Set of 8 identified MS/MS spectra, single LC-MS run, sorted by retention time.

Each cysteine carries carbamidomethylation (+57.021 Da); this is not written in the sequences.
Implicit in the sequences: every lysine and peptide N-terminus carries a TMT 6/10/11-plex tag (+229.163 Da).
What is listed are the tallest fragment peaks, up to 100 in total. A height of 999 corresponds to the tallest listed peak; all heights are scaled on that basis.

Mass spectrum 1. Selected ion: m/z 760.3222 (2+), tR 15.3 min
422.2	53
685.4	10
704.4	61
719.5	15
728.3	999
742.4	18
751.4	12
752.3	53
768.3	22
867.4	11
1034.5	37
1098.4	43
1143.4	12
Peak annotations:
y3	422.2
y6	752.3
b4	768.3
y7	867.4
b7	1098.4
y9	1143.4
Sequence: M[Oxidation]FEDSQDSCR
Assignment confidence: 0.90
Close rivals: none in contention
PTMs: oxidation on M1
Protein match: Nuclear autoantigen Sp-100 (SP100, P23497)
Order not shown by the fragments: F2-E3, S5-D7, S8-R10

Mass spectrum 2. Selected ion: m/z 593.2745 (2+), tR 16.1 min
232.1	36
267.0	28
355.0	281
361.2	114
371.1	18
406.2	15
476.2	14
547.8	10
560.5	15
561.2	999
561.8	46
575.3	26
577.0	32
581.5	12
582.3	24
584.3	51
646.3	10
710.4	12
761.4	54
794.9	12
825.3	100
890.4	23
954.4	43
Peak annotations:
y2	232.1
y3	361.2
a2	406.2
precursor-H2O++	584.3
b4	710.4
b5	825.3
b6	954.4
Sequence: GFM[Oxidation]EDEGR
Assignment confidence: 0.99
Close rivals: none in contention
PTMs: oxidation on M3
Protein match: General transcription factor 3C polypeptide 1 (GTF3C1, Q12789)
Order not shown by the fragments: G1-E4, G7-R8

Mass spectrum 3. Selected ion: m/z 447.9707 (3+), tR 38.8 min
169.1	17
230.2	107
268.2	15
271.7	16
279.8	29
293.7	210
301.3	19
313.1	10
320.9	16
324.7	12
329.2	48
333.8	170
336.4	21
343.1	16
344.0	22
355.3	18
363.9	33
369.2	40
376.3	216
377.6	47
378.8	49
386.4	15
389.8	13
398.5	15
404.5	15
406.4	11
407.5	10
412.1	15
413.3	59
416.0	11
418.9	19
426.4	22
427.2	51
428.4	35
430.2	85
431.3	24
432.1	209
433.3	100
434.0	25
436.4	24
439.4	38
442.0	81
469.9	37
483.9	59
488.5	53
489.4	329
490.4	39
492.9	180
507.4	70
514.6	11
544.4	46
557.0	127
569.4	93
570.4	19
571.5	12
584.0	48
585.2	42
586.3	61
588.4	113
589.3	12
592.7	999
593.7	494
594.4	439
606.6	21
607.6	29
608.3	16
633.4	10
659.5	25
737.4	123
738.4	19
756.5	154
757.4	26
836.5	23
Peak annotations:
b3++	293.7
b1	329.2
y1	376.3
y5++	378.8
b2	430.2
b2 iso1	431.3
precursor-H2O+++	442.0
b7++	483.9
y2	489.4
y2 iso1	490.4
y7++	507.4
b3-NH3	569.4
b3	586.3
y3	588.4
y3 iso1	589.3
y4	659.5
b5-NH3	737.4
b5-NH3 iso1	738.4
y5	756.5
y5 iso1	757.4
Sequence: VTRPAVLK
Assignment confidence: 0.99
Close rivals: none in contention
PTMs: only the fixed ones
Protein match: Rho guanine nucleotide exchange factor 2 (ARHGEF2, Q92974)
Order not shown by the fragments: none

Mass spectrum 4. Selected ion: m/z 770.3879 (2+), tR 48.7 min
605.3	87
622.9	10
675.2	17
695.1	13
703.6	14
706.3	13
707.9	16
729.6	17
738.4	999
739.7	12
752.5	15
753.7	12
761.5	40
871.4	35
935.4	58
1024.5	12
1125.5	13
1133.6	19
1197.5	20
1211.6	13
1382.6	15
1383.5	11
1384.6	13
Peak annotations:
y5	605.3
precursor-H2O++	761.5
b6	935.4
b8	1211.6
Sequence: ISM[Oxidation]ENDYLGPR
Assignment confidence: 0.90
Close rivals: none in contention
PTMs: oxidation on M3
Protein match: Junction-mediating and -regulatory protein (JMY, Q8N9B5)
Order not shown by the fragments: I1-D6, Y7-L8, G9-R11

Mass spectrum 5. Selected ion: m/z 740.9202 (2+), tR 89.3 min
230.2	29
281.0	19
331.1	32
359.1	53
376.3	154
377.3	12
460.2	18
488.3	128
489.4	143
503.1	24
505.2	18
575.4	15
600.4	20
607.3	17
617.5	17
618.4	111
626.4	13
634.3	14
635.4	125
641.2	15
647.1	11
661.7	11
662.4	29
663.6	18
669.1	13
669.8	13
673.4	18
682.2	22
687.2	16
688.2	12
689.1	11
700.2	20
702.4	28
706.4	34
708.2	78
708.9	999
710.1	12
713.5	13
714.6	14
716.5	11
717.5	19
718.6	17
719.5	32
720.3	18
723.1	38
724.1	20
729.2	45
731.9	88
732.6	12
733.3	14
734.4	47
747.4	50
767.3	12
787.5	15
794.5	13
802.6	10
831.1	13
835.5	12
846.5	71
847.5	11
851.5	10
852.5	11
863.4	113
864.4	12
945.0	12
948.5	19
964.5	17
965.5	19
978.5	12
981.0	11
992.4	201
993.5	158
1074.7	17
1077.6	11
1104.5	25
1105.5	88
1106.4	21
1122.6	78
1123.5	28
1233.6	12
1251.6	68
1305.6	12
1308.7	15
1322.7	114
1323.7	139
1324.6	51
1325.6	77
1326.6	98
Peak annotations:
a1	331.1
b1	359.1
y1	376.3
y1 iso1	377.3
b2	488.3
y2	489.4
y3	618.4
b3	635.4
a4	706.4
precursor-H2O++	731.9
b4	734.4
y4	747.4
y5	846.5
y5 iso1	847.5
b5	863.4
b5 iso1	864.4
b6	992.4
y6	993.5
y7-H2O	1104.5
b7	1105.5
b7 iso1	1106.4
y7	1122.6
y7 iso1	1123.5
Sequence: EEFVEEIK
Assignment confidence: 0.99
Close rivals: none in contention
PTMs: only the fixed ones
Protein match: Zinc finger MYND domain-containing protein 11 (ZMYND11, Q15326)
Order not shown by the fragments: none

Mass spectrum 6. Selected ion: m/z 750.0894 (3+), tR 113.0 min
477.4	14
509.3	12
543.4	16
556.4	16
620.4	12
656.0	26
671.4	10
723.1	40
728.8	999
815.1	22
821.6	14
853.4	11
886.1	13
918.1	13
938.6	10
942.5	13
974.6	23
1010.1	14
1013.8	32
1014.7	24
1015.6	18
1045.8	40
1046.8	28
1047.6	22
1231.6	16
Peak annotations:
b13++	815.1
y15++	974.6
Sequence: ALEQLNGFELAGRPM[Oxidation]K
Assignment confidence: 0.90
Close rivals: none in contention
PTMs: oxidation on M15
Protein match: RNA-binding protein 39 (RBM39, Q14498)
Order not shown by the fragments: L2-R13, P14-K16

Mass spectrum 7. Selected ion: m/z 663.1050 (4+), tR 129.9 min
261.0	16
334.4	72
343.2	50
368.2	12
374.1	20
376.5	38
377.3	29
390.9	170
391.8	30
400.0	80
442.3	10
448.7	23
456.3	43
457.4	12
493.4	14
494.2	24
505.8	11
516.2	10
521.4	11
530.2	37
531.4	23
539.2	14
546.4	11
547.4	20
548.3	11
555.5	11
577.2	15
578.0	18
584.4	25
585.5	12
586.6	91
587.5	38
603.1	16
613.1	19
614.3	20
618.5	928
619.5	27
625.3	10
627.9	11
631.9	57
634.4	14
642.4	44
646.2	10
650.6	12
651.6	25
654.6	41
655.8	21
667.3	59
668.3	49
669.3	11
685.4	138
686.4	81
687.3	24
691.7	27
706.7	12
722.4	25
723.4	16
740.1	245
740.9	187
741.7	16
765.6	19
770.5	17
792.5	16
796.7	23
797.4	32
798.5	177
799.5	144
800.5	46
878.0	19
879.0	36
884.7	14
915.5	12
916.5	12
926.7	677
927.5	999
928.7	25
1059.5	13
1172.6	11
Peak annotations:
b1	343.2
b5++	400.0
b2	456.3
b2 iso1	457.4
b3	584.4
b3 iso1	585.5
b8++	586.6
b4-H2O	667.3
b4	685.4
b4 iso1	686.4
y13++	740.1
b5	798.5
y16++	926.7
Sequence: LLQTLPYLPSCAVQCHVGHAR
Assignment confidence: 0.99
Close rivals: none in contention
PTMs: only the fixed ones
Protein match: SAC3 domain-containing protein 1 (SAC3D1, A6NKF1)
Order not shown by the fragments: P6-L8, P9-R21

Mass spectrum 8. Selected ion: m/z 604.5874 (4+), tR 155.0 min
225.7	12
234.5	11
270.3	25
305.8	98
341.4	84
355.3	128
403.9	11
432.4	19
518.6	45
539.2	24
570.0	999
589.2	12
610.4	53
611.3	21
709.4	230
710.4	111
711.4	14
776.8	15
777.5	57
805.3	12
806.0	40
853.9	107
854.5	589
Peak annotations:
b3++	270.3
b4++	305.8
b5++ or y7++	355.3
y15+++	518.6
b3	539.2
y17+++	570.0
b4	610.4
b4 iso1	611.3
y7 or b5	709.4
y17++ or b15++	853.9
Sequence: HTAAVPGPGGIWSVFHAGVIGR
Assignment confidence: 0.90
Close rivals: none in contention
PTMs: only the fixed ones
Protein match: Integrator complex subunit 5 (INTS5, Q6P9B9)
Order not shown by the fragments: H1-A3, P6-G7, P8-R22

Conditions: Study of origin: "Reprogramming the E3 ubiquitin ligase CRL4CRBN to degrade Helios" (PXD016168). Origin (species): Homo sapiens. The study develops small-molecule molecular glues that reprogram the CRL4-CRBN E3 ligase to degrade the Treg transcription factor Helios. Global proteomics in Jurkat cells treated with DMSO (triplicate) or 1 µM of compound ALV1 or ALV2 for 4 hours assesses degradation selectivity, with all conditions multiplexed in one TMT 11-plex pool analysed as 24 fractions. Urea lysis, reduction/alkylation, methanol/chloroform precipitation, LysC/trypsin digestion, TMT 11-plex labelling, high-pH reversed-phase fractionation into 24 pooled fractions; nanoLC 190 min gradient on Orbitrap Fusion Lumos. The enzyme used for digestion was trypsin. MS2 spectra: CID, acquired on Orbitrap Fusion Lumos. Low-resolution MS/MS; allow 0.5 m/z on fragment masses.